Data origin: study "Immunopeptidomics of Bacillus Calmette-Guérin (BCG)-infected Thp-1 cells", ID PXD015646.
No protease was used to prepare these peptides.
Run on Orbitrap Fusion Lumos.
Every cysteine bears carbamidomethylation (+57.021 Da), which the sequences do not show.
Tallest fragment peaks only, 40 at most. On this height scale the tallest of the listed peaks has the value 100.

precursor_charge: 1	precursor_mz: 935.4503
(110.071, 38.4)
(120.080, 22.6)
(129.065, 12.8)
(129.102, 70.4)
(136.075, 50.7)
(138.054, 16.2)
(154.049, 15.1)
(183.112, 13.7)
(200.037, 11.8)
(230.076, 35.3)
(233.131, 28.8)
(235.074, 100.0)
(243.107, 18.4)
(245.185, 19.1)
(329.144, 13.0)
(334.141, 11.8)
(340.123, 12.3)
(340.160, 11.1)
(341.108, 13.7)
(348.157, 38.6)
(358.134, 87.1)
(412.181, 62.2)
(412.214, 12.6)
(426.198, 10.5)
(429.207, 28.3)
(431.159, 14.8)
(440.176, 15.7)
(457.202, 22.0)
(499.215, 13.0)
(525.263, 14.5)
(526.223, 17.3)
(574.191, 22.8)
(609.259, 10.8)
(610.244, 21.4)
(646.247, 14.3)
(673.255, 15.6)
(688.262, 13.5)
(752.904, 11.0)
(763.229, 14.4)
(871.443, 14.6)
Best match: GANDVSM[+15.9949]IL
Estimated confidence: almost certain, 99%
PTMs: oxidation on M7
Molecular formula: C38H66N10O15S
Calculated mass: 934.4430 Da
Mass error: +0.0 ppm
Explained intensity: 34%
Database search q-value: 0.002
Order not fixed by the main ion series: G1-A2, S6-M7
Interpreted peaks: 245.19 is y2, 129.07 is b2, 243.11 is b3, 358.13 is b4, 457.20 is b5, 340.12 is b4-18, 341.11 is b4-17, 440.18 is b5-17, 526.22 is b6-18, 673.26 is b7-18, 429.21 is a5, 871.44 is prec-64, 329.14 is internal NDV, 334.14 is internal VSM[+15.9949], 348.16 is internal SM[+15.9949]I